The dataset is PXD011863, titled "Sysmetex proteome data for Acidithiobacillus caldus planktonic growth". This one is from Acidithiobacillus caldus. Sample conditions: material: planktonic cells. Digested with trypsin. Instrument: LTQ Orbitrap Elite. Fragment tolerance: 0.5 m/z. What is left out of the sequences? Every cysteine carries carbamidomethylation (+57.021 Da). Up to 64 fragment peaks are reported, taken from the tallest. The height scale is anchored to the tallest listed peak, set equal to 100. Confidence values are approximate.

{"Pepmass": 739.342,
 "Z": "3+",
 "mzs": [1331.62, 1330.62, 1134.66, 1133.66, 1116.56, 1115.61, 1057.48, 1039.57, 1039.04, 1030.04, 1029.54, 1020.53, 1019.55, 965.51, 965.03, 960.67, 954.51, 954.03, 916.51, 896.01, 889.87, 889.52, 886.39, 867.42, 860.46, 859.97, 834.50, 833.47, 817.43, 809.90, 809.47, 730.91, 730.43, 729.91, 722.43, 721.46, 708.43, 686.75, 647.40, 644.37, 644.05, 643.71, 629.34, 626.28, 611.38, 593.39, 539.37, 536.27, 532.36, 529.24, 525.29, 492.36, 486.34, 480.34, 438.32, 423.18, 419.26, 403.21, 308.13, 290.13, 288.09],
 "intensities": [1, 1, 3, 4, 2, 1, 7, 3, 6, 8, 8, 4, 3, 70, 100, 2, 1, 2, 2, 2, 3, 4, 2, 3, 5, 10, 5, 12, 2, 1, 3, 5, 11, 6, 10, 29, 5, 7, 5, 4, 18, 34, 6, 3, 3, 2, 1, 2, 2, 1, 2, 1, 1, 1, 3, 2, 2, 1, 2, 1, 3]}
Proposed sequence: SAEPITMAAIDQVMHEGMER (prob. 99%)
Theoretical neutral mass: 2215.0072 Da | Matched intensity: 41% | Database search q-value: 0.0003 | Measured neutral mass: 2215.004 Da | Order not shown by the fragments: S1-A2, A9-D11, Q12-V13, H15-R20
Peak annotations:
- y7, 889.52
- y9, 1116.56
- y12++, 708.43
- y14++, 809.47
- y15++, 859.97
- y16++, 916.51
- y17++, 965.03
- y17+++, 643.71
- y18++, 1029.54
- b3, 288.09
- b7, 730.43
- b14++, 729.91